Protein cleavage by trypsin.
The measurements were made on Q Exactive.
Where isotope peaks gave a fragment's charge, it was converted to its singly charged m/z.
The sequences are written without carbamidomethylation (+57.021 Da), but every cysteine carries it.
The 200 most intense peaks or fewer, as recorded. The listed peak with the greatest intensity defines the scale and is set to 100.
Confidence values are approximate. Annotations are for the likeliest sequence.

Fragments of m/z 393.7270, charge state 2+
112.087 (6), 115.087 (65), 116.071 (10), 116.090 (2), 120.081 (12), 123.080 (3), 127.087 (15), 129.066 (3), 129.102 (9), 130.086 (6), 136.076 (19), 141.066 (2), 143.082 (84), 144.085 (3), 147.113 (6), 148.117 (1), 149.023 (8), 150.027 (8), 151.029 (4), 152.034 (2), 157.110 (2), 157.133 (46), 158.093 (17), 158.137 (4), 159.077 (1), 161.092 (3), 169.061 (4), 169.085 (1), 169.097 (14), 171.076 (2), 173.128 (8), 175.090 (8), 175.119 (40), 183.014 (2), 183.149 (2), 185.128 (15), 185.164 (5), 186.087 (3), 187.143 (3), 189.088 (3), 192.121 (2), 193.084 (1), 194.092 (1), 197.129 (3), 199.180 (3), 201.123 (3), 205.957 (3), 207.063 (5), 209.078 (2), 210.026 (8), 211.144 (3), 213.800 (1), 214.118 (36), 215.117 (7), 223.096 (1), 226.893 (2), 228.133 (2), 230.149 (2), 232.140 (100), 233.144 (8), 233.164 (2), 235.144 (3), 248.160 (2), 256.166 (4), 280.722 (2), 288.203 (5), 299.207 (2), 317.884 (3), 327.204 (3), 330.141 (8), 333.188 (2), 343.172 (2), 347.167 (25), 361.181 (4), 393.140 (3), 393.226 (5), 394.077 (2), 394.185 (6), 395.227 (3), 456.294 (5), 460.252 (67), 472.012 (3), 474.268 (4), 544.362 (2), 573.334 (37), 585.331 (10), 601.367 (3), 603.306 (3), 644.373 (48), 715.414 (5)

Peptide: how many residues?
Number of residues: 8.

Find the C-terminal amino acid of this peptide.
R (arginine).

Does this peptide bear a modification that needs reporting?
No modification to report.

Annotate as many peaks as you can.
- 175.119: y1 +R
- 232.140: y2 +G
- 347.167: y3 +D
- 460.252: y4 +L
- 573.334: y5 +I
- 644.373: y6 +A
- 715.414: y7 +A
- 143.082: b2 +AA
- 214.118: b3 +A
- 327.204: b4 +I
- 157.110: y1-18
- 158.093: y1-17
- 215.117: y2-17
- 330.141: y3-17
- 115.087: a2
- 299.207: a4
- 157.133: int(AI-28)
- 185.128: int(AI)
- 256.166: int(AAI)
- 112.087: imm. R-17
- 116.090: a2+i
- 144.085: b2+i
- 158.137: int(AI-28)+i
- 233.144: y2+i

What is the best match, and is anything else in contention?
1. AAAILDGR, firm, 98%

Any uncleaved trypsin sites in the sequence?
Count: 0.

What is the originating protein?
Bifunctional protein FolD (folD, Q31Q60), residues 2 to 9.